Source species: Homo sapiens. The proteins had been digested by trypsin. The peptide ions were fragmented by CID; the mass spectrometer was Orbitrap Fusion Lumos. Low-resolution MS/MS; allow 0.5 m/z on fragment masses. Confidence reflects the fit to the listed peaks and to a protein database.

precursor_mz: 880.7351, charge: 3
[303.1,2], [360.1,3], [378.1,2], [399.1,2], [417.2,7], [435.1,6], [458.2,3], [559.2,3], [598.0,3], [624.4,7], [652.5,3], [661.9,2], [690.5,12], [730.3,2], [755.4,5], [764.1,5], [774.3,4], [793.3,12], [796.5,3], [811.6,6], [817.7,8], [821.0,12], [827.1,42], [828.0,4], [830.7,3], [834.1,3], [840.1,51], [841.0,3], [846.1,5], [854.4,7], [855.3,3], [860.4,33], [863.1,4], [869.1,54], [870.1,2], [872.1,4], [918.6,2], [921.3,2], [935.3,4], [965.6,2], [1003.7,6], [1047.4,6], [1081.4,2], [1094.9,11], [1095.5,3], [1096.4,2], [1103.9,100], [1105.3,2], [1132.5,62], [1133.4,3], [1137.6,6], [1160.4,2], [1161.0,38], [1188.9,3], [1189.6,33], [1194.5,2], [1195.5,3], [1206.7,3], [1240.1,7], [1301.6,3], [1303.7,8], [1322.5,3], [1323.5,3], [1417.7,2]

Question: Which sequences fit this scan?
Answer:
1) (tmt)-EAESC(cam)DC(cam)LQGFQLTHSLGGGTGS	confident

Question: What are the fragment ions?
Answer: 303.1 [y4-18]; 360.1 [y5-18]; 378.1 [y5]; 417.2 [y6-18]; 435.1 [y6]; 559.2 [b3]; 690.5 [b10^2]; 860.4 [y17^2]; 921.3 [b6]; 1003.7 [b15^2]; 1081.4 [b7]; 1094.9 [b17-18^2 or b17-17^2]; 1103.9 [b17^2]; 1132.5 [b18^2]; 1194.5 [b8]; 1322.5 [b9]

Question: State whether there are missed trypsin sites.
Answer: No, none.